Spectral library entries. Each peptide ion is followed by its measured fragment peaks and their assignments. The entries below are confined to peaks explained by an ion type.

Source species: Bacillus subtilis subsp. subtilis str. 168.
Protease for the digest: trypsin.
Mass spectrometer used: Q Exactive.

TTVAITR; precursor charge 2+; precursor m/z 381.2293
143.118 6 internal VA-CO
157.134 5 internal AI-CO
158.093 4 y1-NH3
171.113 7 internal VA
173.129 19 internal TV-CO
175.106 46 a2
175.122 8 y1
183.113 4 internal TV-H2O
185.092 29 b2-H2O
185.129 3 internal AI
197.129 2 internal IT-H2O
201.124 12 internal TV
203.103 26 b2
215.140 3 internal IT
259.141 22 y2-NH3
276.167 9 y2
284.162 9 b3-H2O
372.228 4 precursor-H2O++
389.252 26 y3
460.289 99 y4
559.358 100 y5
660.402 8 y6
Estimated confidence: secure

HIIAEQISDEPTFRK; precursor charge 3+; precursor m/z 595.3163
101.071 27 imm(Q)
102.056 20 imm(E)
110.072 58 imm(H)
129.102 10 y1-H2O
130.086 6 y1-NH3
147.113 5 y1
157.134 5 internal IA-CO
173.128 22 internal IS-CO
183.113 6 internal IS-H2O
185.129 9 internal IA
201.088 9 internal AE
201.124 5 internal IS
203.067 12 internal SD
223.155 65 a2
240.099 7 internal EQ-H2O
251.150 65 b2
258.109 12 internal EQ
324.695 9 y5++
329.147 7 internal AEQ
346.224 15 b3-H2O
364.234 24 b3
435.271 37 b4
442.231 7 internal IAEQ
450.277 6 y3
551.330 9 y4
564.315 46 b5
648.379 100 y5
692.373 82 b6
759.419 7 y6-H2O
777.425 40 y6
805.457 5 b7
892.454 30 y7
979.485 70 y8
1092.569 11 y9
Estimated confidence: secure

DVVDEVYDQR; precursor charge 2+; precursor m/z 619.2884
101.071 2 imm(Q)
136.076 56 imm(Y)
175.119 9 y1
187.108 100 a2
215.103 64 b2
244.093 2 internal DQ
245.077 6 internal DE
286.150 4 y2-NH3
303.177 55 y2
314.172 3 b3
344.145 8 internal VDE
418.202 4 y3
429.194 3 b4
558.235 2 b5
581.266 20 y4
680.336 19 y5
809.380 18 y6
924.405 48 y7
1023.477 23 y8
Estimated confidence: secure

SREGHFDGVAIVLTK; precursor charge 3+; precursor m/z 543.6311
102.055 4 imm(E)
110.072 12 imm(H)
120.081 89 imm(F)
129.102 40 y1-H2O
130.087 26 y1-NH3
147.113 42 y1
157.133 5 internal AI-CO
185.128 7 internal AI
185.165 17 internal IV-CO
187.143 3 internal LT-CO
197.128 3 internal LT-H2O
213.160 11 internal IV
215.138 5 internal LT
227.114 5 b2-NH3
230.151 13 y2-H2O
235.107 5 internal FD-CO
248.160 48 y2
263.103 6 internal FD
284.196 14 internal VAI
320.124 5 internal FDG
341.218 4 internal GVAI
343.161 6 internal DGVA
357.671 4 b6++
361.244 19 y3
430.203 6 b4
460.315 15 y4
539.269 63 a5
567.264 100 b5
573.396 4 y5
644.434 27 y6
800.530 17 y8
829.358 44 b7
886.381 42 b8
915.550 19 y9
957.454 31 a9
985.447 33 b9
1056.485 92 b10
1169.569 37 b11
1268.638 11 b12
1628.869 15 precursor
Estimated confidence: secure